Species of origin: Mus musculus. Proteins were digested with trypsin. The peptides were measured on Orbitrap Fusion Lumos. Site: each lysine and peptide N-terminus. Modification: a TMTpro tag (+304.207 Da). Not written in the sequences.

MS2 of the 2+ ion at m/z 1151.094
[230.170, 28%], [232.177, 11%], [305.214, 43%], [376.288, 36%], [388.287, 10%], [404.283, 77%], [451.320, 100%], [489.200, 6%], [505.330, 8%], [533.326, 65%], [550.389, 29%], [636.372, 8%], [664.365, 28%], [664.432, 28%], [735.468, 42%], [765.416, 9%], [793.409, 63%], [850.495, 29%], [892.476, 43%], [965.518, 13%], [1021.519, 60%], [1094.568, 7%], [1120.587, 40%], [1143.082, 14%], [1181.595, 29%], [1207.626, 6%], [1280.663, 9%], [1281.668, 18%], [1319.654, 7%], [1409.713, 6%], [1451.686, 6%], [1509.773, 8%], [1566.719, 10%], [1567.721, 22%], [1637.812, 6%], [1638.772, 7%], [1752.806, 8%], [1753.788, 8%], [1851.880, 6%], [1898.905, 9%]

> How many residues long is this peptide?
Residues: 15.

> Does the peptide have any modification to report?
Negative.

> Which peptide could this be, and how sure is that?
VEMEVEVSEDDANVK, probability 0.99

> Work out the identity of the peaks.
305.214: cleaved tag
376.288: a1
404.283: b1
451.320: y1
489.200: internal EMEV
505.330: a2
533.326: b2
550.389: y2
636.372: a3
664.365: b3
664.432: y3
735.468: y4
765.416: a4
793.409: b4
850.495: y5
892.476: b5
965.518: y6
1021.519: b6
1094.568: y7
1120.587: b7
1181.595: y8
1207.626: b8
1280.663: y9
1409.713: y10
1451.686: b10
1566.719: b11
1637.812: y12

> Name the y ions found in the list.
y1, y2, y3, y4, y5, y6, y7, y8, y9, y10 and y12.

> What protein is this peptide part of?
Myosin-binding protein C, slow-type (Mybpc1, A0A571BEN1), residues 346 to 360.

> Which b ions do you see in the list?
b1, b2, b3, b4, b5, b6, b7, b8, b10 and b11.